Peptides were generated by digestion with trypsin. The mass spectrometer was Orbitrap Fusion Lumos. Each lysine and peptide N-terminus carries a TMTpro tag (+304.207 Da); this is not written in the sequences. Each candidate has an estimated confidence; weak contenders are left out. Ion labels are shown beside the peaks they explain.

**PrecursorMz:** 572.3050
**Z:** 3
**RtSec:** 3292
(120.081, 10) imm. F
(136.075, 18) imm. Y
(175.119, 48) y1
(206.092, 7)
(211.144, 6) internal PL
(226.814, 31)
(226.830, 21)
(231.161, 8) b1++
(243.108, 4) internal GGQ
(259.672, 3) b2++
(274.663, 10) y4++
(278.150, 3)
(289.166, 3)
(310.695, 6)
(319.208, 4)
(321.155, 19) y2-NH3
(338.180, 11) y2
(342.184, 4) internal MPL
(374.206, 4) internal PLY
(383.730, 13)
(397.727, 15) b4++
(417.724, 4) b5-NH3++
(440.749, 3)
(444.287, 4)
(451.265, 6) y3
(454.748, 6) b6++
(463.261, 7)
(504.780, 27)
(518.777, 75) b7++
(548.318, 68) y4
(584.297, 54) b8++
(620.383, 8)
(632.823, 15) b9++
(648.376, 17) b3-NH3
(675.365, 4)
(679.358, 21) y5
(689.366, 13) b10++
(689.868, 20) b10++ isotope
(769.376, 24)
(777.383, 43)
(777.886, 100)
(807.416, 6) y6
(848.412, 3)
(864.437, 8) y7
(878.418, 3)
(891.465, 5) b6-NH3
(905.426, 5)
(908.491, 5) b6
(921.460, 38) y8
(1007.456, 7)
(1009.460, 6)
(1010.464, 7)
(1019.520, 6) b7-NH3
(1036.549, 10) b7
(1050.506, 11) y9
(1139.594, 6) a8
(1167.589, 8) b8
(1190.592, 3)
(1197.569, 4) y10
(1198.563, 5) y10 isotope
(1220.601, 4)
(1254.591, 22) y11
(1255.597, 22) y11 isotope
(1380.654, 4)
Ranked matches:
#1 RGFEGGQMPLYR | 0.99
Modifications: only the fixed ones
Monoisotopic mass: 1713.8945 Da
Mass error: -0.8 ppm
Intensity explained: 64%
Observed mass: 1713.893 Da
Order not fixed by the main ion series: none